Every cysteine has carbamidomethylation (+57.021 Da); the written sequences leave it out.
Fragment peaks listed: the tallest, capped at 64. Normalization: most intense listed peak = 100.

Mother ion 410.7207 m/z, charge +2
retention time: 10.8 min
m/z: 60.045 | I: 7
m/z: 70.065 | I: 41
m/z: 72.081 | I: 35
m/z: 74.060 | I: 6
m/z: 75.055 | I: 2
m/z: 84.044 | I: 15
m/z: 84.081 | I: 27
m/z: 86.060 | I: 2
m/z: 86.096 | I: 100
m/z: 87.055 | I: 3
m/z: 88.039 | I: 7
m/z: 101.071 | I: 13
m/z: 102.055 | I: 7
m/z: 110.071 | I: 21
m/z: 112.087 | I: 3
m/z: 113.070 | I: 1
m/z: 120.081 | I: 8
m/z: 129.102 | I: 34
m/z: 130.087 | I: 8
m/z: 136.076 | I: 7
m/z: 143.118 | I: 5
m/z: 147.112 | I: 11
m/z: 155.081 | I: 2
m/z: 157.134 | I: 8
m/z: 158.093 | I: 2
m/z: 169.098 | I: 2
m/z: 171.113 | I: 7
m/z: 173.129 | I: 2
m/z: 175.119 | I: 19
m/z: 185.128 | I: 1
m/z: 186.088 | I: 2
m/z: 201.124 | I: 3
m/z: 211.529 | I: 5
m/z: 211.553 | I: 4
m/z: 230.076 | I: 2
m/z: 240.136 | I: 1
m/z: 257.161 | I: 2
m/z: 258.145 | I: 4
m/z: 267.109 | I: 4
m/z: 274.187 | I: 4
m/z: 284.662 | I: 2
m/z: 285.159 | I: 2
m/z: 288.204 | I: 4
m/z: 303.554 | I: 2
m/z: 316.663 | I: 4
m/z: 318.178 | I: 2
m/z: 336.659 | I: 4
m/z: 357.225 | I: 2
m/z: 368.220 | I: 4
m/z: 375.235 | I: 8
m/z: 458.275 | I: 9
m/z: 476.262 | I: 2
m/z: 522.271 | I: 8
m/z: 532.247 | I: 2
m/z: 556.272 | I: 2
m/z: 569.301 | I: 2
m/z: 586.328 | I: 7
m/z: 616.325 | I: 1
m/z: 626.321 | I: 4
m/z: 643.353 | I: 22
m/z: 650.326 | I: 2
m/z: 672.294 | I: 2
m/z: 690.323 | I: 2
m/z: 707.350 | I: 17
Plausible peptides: {"LGQM(ox)TVR": "secure, 99%"}
Molecular formula: C33H61N11O11S | Monoisotopic mass: 819.4273 Da | Precursor mass error: -0.5 ppm | Bonds covered: 6 of 6 | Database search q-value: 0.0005 | Protein: Tenascin-X (TNXB, P22105) | Location: 2197-2203 | Order taken from the database: none
Ion assignments:
- immonium L/I, 86.096
- immonium V, 72.081
- y6-CH4SO, 643.353
- y1, 175.119
- y6, 707.350
- immonium Q-NH3, 84.044
- immonium Q, 101.071
- y4-CH4SO, 458.275
- y3, 375.235
- y4, 522.271
- b2, 171.113
- y5-CH4SO, 586.328
- immonium T, 74.060
- a2, 143.118
- y5-H2O++, 316.663
- y2, 274.187
- immonium R-NH3, 112.087
- y6-NH3, 690.323
- y1-NH3, 158.093
- y5, 650.326
- y3-H2O, 357.225
- y2-NH3, 257.161

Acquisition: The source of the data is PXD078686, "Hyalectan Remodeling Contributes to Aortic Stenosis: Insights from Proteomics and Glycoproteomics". The sample analysed here came from Homo sapiens. Conditions of this sample: material: aortic valve leaflet; extract: 4 M guanidine hydrochloride extract (core matrisome), deglycosylated. Proteins were cut into peptides with trypsin. The mass spectrometer used was Q Exactive HF, with HCD as the fragmentation method.